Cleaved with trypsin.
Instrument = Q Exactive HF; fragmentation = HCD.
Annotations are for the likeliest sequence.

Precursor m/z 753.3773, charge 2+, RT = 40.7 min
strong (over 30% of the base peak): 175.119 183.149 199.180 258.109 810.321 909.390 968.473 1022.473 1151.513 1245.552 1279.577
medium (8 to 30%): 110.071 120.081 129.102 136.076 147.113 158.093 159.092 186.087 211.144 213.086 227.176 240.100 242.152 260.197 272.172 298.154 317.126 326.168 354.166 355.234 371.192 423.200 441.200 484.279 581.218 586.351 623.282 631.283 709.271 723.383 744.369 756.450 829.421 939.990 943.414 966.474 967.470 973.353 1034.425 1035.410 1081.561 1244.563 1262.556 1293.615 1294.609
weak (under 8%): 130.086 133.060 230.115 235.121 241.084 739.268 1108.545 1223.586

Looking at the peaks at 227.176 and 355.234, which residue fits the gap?
Delta = 128.058; match: glutamine (Q) (residue mass 128.059).

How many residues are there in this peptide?
The peptide is 12 residues long.

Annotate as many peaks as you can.
158.09 y1-NH3
175.12 y1
199.18 a2
227.18 b2
230.12 int TQ
240.10 int QE-H2O
242.15 int LQ
258.11 int QE
355.23 b3
371.19 int LQE
484.28 b4
581.22 y4
631.28 y10-H2O^2
709.27 y5
744.37 precursor-H2O^2
810.32 y6
909.39 y7
1022.47 y8
1151.51 y9
1262.56 y10-NH3
1279.58 y10

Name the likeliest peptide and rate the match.
#1 LLQEIVTQC[Carbamidomethyl]MDR: almost certain, 99%

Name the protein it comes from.
Serine palmitoyltransferase 1 (SPTLC1, Q3MHG1), residues 411 to 422.